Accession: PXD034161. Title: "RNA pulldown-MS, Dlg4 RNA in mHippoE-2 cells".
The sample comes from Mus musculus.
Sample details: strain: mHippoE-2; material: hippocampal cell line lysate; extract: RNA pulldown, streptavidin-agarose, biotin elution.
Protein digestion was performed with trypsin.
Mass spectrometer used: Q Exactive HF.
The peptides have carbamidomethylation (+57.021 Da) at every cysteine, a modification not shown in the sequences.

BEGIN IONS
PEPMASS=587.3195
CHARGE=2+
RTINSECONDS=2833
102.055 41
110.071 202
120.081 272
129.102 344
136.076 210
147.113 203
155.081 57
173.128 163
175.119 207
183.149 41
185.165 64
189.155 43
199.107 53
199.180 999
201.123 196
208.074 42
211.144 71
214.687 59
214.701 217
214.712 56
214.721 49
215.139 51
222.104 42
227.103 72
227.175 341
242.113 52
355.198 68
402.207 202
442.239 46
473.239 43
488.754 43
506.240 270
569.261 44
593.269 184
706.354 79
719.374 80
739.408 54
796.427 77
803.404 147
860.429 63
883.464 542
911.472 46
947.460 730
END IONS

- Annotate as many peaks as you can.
  internal GP 155.081
internal IS-CO 173.128
y1 175.119
internal PL-CO 183.149
a2 199.180
internal IS 201.123
internal PL 211.144
b2 227.175
internal SGP 242.113
internal ISGP 355.198
y7(2+) 402.207
y4-CH4SO 442.239
y4 506.240
y5 593.269
y6 706.354
y7-CH4SO 739.408
y8-CH4SO 796.427
y7 803.404
y8 860.429
y9-CH4SO 883.464
y9 947.460

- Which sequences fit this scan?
  LISGPLSPM[+15.9949]SR (firm, 99%)

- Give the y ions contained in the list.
  y1, y4, y5, y6, y7, y8 and y9.

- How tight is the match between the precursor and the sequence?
  The calculated value is m/z 587.3184, and the resulting error is +1.8 ppm.

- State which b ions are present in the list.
  b2.